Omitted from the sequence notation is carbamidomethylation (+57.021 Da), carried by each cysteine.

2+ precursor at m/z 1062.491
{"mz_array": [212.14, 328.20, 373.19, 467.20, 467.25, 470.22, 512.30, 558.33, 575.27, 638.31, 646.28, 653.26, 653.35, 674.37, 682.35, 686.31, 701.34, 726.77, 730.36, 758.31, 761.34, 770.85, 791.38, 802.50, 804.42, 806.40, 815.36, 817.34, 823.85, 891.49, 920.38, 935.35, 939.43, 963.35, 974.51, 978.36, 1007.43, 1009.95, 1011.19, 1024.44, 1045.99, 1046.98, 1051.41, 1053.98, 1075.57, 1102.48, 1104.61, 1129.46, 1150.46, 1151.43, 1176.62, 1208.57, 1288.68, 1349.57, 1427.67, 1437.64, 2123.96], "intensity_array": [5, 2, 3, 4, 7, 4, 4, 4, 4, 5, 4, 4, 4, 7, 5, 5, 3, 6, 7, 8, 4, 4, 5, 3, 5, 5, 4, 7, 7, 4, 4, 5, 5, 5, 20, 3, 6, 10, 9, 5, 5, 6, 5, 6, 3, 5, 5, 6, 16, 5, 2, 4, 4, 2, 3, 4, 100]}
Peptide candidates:
- GHYGSWEMTTGDEVQVLSK (confidence 60%)
Fragment ions:
b7	817.34
y9	974.51
p-NH3(2+)	1053.98
y10	1075.57
b10	1150.46
y11	1176.62

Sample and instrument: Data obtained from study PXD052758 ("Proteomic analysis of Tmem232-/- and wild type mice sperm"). The sample comes from Mus musculus. The sample: material: sperm from caudal epididymis; time: 8 weeks old; multiplexed genotypes: Tmem232 knockout and wild type. The sample was digested using trypsin. Recorded on timsTOF Pro. The software merged each recognised isotope cluster into one peak at charge 1.